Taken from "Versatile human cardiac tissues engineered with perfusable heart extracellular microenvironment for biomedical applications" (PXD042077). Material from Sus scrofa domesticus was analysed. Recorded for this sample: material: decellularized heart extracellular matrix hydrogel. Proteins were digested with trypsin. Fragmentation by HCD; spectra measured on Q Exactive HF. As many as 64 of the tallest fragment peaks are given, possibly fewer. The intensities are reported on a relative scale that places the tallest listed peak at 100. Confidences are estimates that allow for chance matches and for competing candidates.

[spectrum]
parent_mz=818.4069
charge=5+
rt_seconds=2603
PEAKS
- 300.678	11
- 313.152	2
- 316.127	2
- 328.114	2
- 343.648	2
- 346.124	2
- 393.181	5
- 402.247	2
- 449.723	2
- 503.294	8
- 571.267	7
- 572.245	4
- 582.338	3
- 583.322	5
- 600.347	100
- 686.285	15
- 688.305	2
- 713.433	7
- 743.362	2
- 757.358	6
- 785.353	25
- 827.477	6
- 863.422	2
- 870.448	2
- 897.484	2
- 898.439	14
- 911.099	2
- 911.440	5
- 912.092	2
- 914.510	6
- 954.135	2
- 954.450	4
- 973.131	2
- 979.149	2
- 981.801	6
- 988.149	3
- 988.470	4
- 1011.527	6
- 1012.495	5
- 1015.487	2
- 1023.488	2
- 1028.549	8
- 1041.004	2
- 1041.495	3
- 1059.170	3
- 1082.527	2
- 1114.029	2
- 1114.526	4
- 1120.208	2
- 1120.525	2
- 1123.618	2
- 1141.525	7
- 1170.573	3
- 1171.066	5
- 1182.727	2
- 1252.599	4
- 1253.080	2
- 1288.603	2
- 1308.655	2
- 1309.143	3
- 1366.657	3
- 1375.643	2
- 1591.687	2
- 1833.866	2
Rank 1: [Carbamidomethyl]-RDNENVINEFSSELEKHQLYIDETVNSNIPTNLR
Match probability: 70%
Other candidates: none found
Observed mass: 4086.998 Da
Identified fragments:
402.247: y3+
503.294: y4+
600.347: y5+
300.678: y5++
713.433: y6+
827.477: y7+
914.510: y8+
1028.549: y9+
572.245: b4+
686.285: b5+
343.648: b5++
785.353: b6+
393.181: b6++
898.439: b7+
449.723: b7++
1012.495: b8+
1141.525: b9+
571.267: b9++
1288.603: b10+
1375.643: b11+
1591.687: b13+
1114.029: b18++
1170.573: b19++
1308.655: b21++
911.099: b22+++
582.338: y5-H2O+
583.322: y5-NH3+
897.484: y8-NH3+
1011.527: y9-NH3+
1041.004: b17-H2O++
1041.495: b17-NH3++
757.358: a6+
870.448: a7+
313.152: internal PTN
316.127: internal NSN
328.114: internal DET-H2O
346.124: internal DET
911.440: b22+++ isotope
1114.526: b18++ isotope
1171.066: b19++ isotope